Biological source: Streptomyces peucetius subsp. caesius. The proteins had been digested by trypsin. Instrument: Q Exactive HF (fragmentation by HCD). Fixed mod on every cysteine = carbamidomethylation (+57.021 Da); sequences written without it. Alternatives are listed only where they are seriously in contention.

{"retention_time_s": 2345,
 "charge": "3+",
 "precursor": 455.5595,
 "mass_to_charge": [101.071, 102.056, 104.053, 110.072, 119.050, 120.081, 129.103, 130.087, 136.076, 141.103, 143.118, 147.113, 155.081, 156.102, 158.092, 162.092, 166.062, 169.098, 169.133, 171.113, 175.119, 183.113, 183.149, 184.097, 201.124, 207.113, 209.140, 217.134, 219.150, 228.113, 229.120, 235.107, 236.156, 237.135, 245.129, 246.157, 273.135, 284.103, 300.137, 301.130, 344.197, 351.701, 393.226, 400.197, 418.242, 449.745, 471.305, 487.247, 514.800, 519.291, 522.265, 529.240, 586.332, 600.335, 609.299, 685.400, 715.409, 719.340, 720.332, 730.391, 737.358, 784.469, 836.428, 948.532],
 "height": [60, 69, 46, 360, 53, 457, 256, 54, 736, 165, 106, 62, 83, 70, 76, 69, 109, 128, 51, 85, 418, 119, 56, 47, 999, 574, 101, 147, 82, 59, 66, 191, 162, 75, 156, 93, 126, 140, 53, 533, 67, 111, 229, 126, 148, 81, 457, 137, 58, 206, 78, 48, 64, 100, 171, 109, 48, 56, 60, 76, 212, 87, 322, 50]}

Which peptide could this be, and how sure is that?
DLYHVQSEFAR - 99%

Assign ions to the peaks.
y1 at 175.119, y2 at 246.157, y3 at 393.226, y4 at 522.265, y5 at 609.299, y6 at 737.358, y7 at 836.428, y8²⁺ at 487.247, b2 at 229.120, b4 at 529.240, y1-NH3 at 158.092, y6-H2O at 719.340, y6-NH3 at 720.332, a2 at 201.124, internal HV-CO at 209.140, internal HV at 237.135, internal YH-CO at 273.135, internal YH at 301.130, internal YHV at 400.197, Q immonium at 101.071, E immonium at 102.056, H immonium at 110.072, F immonium at 120.081, Y immonium at 136.076
Looks chimeric with: YATPFVVDPAKR (3+, m/z 455.25): b2 at 235.107, y4 at 471.305, y5 at 586.332, y6 at 685.400, y7 at 784.469